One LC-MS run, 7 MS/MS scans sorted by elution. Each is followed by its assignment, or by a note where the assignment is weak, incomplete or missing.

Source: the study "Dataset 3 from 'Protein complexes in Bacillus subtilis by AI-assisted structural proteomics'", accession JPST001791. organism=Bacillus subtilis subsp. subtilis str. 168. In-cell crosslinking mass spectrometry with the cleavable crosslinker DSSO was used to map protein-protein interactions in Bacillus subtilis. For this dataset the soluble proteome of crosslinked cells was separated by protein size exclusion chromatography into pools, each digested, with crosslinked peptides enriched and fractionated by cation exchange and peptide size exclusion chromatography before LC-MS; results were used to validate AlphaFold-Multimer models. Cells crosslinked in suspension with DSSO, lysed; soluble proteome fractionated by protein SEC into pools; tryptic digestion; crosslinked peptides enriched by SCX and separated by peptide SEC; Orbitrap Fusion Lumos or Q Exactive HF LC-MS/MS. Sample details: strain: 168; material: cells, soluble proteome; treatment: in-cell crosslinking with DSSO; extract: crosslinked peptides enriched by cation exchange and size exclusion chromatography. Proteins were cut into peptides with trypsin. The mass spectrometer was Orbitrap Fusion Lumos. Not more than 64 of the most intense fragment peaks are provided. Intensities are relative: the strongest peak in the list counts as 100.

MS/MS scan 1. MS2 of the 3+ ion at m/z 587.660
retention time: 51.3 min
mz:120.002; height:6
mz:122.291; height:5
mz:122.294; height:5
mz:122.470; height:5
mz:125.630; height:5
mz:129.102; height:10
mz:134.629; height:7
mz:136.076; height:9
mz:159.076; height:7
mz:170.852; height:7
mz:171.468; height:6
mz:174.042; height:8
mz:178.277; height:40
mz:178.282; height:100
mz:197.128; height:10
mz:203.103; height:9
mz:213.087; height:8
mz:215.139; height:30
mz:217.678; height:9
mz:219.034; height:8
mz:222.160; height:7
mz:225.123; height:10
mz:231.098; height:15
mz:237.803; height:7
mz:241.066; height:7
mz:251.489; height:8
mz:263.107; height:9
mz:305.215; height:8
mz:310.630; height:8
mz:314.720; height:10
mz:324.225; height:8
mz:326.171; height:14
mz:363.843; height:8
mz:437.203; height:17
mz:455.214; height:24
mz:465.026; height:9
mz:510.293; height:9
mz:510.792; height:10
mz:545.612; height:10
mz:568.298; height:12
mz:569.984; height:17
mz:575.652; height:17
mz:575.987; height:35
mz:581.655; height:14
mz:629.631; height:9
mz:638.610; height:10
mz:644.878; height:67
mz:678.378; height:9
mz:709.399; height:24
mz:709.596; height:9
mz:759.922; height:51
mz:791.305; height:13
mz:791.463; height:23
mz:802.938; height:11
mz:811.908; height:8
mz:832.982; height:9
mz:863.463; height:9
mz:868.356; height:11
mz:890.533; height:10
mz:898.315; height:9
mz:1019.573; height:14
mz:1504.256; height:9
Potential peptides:
- ELTELGVEVISTGGTKK - 0.90
PTMs: none
Bond coverage: 7 of 16
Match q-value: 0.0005
Protein: Bifunctional purine biosynthesis protein PurH (purH, P12048)
Peak assignments: 129.102 = y1-18, 215.139 = a2, 225.123 = b2-18, 326.171 = b3-18, 455.214 = b4-18, 510.293 = y10^2, 510.792 = y10^2 iso1, 568.298 = b5-18, 581.655 = prec-18^3, 644.878 = y13^2, 678.378 = y7, 709.399 = y14^2, 759.922 = y15^2, 791.463 = y8, 890.533 = y9, 1019.573 = y10

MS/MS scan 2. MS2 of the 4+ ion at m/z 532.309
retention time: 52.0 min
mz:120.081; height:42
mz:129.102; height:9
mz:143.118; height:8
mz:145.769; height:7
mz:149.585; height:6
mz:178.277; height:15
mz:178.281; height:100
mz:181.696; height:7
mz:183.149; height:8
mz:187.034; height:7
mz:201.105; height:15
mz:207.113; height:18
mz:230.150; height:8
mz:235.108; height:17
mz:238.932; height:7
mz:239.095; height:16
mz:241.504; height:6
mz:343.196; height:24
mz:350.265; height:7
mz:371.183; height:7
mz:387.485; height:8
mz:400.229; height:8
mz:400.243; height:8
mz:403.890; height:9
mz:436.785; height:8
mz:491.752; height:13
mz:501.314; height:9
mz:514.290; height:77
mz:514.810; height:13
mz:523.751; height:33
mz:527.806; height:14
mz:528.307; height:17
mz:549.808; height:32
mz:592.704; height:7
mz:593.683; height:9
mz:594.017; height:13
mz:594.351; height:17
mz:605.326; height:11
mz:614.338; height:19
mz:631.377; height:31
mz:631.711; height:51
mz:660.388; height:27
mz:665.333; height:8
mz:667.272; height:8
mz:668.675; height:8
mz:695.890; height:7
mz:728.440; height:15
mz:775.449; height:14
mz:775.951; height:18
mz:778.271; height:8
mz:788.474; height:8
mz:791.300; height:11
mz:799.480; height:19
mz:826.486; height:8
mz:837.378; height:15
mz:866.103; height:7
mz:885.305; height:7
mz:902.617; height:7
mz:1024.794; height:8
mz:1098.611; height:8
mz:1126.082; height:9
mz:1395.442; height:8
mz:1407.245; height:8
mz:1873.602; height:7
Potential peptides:
- FSLTKPIIQAPMAGGITKPR - 0.90
PTMs: none
Bond coverage: 9 of 19
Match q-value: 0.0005
Protein: Probable nitronate monooxygenase (yrpB, O05413)
Peak assignments: 120.081 = imm. F, 207.113 = a2, 235.108 = b2, 343.196 = y10^3, 400.243 = y8^2, 501.314 = y4, 514.290 = y10^2, 514.810 = b9^2, 527.806 = prec-18^4, 549.808 = y11^2, 593.683 = y17^3, 594.017 = y17^3 iso1, 594.351 = y17^3 iso2, 605.326 = y12-17^2, 631.377 = y18^3, 631.711 = y18^3 iso1, 660.388 = y19^3, 728.440 = y7, 775.449 = y15^2, 775.951 = y15^2 iso1, 799.480 = y8, 1098.611 = y11

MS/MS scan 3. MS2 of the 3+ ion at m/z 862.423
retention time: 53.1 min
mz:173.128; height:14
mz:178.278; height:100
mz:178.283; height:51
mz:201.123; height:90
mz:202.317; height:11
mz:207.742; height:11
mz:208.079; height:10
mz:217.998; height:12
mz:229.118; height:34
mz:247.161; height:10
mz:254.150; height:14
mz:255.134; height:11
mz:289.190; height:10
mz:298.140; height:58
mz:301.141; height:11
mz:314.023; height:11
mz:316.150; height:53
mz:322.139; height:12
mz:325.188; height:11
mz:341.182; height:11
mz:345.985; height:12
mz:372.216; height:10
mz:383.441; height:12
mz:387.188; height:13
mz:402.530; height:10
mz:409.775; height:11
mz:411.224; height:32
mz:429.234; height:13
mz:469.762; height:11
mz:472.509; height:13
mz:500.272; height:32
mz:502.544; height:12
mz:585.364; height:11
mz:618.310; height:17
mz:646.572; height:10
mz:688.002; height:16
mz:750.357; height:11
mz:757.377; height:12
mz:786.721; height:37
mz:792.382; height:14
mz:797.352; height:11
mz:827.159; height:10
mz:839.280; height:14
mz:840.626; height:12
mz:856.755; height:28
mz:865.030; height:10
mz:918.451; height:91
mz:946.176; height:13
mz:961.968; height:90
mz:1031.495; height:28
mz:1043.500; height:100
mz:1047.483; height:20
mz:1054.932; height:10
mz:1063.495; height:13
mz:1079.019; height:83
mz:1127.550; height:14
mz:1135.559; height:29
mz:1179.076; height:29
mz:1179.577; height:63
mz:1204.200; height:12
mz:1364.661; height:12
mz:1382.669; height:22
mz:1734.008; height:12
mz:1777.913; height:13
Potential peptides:
- DLSLAYSPGVAEPC[+71.0371]KDIHEDINK - 0.90
Protein: Bifunctional malic/malolactic enzyme (ytsJ, O34962)
Peak assignments: 201.123 = a2, 229.118 = b2, 254.150 = PGV internal, 298.140 = b3-18, 316.150 = b3, 322.139 = AYS internal, 325.188 = PGVA internal, 341.182 = SPGV internal, 411.224 = b4-18, 429.234 = b4, 500.272 = b5, 618.310 = y5, 757.377 = y20^3, 856.755 = prec-17^3, 918.451 = y16^2, 961.968 = y17^2, 1043.500 = y18^2, 1079.019 = y19^2, 1135.559 = y20^2, 1179.076 = y21^2, 1179.577 = y21^2 iso1, 1364.661 = y11-18, 1382.669 = y11

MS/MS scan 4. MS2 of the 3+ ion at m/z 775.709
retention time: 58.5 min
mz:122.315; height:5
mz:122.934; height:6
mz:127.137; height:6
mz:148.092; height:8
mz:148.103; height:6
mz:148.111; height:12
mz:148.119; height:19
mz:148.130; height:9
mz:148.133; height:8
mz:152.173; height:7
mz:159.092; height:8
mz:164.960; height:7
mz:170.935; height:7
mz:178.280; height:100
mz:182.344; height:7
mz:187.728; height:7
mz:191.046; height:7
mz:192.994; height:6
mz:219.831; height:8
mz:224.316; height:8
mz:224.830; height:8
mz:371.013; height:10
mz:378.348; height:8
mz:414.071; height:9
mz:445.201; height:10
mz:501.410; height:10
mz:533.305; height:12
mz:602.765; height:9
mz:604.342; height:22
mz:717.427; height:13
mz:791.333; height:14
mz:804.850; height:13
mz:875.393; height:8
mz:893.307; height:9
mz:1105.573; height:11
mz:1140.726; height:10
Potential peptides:
- RNAM[Oxidation]GASNAM[Oxidation]IAADMALAGITSR - 0.55
- RNAM[Oxidation]GASNAMIAADM[Oxidation]ALAGITSR - 0.05
The site of the modification is ambiguous.
Peak assignments (top candidate): 445.201 = b9^2, 533.305 = y5, 604.342 = y6, 717.427 = y7, 804.850 = b16^2, 1105.573 = y11

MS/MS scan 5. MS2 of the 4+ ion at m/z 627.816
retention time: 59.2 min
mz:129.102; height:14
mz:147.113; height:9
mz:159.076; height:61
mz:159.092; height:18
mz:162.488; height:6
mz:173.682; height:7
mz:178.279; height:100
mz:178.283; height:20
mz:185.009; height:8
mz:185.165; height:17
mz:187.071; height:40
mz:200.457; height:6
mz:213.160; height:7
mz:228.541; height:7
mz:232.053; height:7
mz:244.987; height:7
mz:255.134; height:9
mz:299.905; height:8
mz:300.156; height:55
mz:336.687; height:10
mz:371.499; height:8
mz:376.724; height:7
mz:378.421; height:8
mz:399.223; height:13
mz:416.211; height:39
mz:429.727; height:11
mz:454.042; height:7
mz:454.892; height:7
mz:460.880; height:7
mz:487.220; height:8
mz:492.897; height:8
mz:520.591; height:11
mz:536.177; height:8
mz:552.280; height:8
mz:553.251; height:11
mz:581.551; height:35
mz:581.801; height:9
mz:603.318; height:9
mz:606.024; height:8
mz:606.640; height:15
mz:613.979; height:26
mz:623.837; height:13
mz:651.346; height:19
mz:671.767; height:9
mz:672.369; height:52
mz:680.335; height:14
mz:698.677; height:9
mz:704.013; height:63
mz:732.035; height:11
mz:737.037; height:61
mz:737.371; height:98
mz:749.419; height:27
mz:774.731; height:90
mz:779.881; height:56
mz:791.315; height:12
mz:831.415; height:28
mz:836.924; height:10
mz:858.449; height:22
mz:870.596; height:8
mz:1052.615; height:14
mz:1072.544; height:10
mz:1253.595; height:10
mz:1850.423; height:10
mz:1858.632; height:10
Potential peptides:
- DALVATEHLPPYEDVWPQKGDK - 0.90
PTMs: none
Bond coverage: 9 of 21
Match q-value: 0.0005
Protein: Uncharacterized protein YitL (yitL, O06747)
Peak assignments: 129.102 = y1-18, 147.113 = y1, 159.076 = a2, 159.092 = imm. W, 185.165 = LV-28 internal, 187.071 = b2, 213.160 = LV internal, 300.156 = b3, 336.687 = y6^2, 399.223 = b4, 429.727 = y7^2, 487.220 = PPYE internal, 672.369 = y6, 680.335 = y17^3, 704.013 = y18^3, 737.037 = y19^3, 737.371 = y19^3 iso1, 774.731 = y20^3, 779.881 = y13^2, 858.449 = y7, 1072.544 = y9

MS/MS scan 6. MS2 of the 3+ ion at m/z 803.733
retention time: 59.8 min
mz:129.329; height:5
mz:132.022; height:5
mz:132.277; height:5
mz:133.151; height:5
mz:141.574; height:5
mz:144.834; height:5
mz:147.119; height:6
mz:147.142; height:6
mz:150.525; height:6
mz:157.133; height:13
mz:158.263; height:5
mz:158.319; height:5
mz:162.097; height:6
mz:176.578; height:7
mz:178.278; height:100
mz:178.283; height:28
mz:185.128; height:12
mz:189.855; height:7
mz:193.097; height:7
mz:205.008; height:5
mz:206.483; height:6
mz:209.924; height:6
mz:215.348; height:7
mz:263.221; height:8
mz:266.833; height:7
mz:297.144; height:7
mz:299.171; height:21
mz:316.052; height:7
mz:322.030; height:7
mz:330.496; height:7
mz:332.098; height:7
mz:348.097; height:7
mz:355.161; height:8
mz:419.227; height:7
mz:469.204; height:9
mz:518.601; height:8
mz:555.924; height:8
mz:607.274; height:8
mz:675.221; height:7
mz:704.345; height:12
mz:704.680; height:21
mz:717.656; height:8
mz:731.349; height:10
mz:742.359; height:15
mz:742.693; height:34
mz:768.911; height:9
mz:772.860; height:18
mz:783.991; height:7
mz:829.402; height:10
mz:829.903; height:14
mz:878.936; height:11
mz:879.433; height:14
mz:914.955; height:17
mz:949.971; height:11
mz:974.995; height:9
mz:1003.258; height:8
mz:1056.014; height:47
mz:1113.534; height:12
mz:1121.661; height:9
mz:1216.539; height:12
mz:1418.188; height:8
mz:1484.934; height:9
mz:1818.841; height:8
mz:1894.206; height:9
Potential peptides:
- LANPDAAVITNIGESHMQDLGSR - 0.90
PTMs: none
Bond coverage: 7 of 22
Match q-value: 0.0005
Protein: UDP-N-acetylmuramoyl-tripeptide--D-alanyl-D-alanine ligase (murF, P96613)
Peak assignments: 157.133 = a2, 185.128 = b2, 299.171 = b3, 355.161 = PDAA internal, 704.345 = y20^3, 704.680 = y20^3 iso1, 742.359 = y21^3, 742.693 = y21^3 iso1, 772.860 = y14^2, 829.402 = y15^2, 829.903 = y15^2 iso1, 878.936 = y16^2, 879.433 = y16^2 iso1, 949.971 = y18^2, 1056.014 = y20^2, 1216.539 = y11

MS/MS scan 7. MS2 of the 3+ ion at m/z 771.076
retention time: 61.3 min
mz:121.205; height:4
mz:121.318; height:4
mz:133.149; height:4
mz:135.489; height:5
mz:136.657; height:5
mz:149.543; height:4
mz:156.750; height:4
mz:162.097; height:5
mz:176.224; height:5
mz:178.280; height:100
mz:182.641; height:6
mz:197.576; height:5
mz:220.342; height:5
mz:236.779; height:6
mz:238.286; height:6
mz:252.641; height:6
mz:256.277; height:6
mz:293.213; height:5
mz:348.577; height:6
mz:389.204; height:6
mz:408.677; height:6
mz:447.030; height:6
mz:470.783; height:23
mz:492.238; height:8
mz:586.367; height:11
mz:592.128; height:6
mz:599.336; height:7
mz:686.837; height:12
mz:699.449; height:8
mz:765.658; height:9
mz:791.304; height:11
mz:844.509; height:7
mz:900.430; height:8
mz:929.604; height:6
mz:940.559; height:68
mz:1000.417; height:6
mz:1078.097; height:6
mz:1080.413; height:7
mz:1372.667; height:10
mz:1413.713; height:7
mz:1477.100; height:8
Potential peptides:
- EEGDKEIVTIEQPGSIVLQAR - 0.90
PTMs: none
Bond coverage: 5 of 20
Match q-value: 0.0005
Protein: Beta sliding clamp (dnaN, P05649)
Peak assignments: 470.783 = y9^2, 492.238 = b9-18^2, 586.367 = y5, 599.336 = y11^2, 699.449 = y6, 900.430 = b8, 940.559 = y9